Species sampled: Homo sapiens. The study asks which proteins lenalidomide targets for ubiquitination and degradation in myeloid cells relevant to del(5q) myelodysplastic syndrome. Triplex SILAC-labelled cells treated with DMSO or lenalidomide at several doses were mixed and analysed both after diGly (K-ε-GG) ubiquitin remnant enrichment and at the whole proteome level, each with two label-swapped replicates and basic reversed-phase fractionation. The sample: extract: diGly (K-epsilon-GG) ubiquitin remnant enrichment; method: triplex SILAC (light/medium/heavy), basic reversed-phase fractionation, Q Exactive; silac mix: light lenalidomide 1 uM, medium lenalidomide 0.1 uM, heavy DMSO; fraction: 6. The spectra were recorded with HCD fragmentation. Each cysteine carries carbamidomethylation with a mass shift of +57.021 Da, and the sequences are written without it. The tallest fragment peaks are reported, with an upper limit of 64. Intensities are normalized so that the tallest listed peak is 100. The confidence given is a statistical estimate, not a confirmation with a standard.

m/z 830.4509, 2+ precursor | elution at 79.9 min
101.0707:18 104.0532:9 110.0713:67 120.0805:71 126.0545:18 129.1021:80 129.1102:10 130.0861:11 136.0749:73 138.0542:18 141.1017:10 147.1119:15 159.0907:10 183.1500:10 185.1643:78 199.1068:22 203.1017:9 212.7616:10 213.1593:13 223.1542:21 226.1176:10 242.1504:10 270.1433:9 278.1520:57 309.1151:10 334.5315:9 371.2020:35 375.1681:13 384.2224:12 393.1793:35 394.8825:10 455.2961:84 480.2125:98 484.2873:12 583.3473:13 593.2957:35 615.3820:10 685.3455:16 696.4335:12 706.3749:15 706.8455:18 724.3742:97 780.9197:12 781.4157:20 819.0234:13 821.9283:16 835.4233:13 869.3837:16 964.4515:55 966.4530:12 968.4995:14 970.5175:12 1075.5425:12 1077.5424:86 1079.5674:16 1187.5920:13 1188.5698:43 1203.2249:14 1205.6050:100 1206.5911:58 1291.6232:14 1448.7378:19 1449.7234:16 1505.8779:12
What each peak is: y1 +K at 147.1119 | y2 +M at 278.1520 | y3 +D at 393.1793 | y4 +S at 480.2125 | y5 +L at 593.2957 | y6 +L at 706.3749 | y7 +E at 835.4233 | y8 +E at 964.4515 | y9 +L at 1077.5424 | y10 +Q at 1205.6050 | b4 at 455.2961 | b5 +Q at 583.3473 | b6 +L at 696.4335 | y1-H2O at 129.1021 | y1-NH3 at 130.0861 | y3-H2O at 375.1681 | y10-H2O at 1187.5920 | y10-NH3 at 1188.5698 | precursor-NH3++ at 821.9283 | internal VL-CO at 185.1643 | internal VL at 213.1593 | internal QL at 242.1504 | imm Q at 101.0707 | imm M at 104.0532
Rank 1: KVLNQLEELLSDMK [0.98]
Molecular formula: C72H126N18O24S
Calculated mass: 1658.8913 Da
Mass error: -2.4 ppm
Matched intensity: 52%
Cleavages seen: 10 of 13
Precursor neutral mass: 1658.887 Da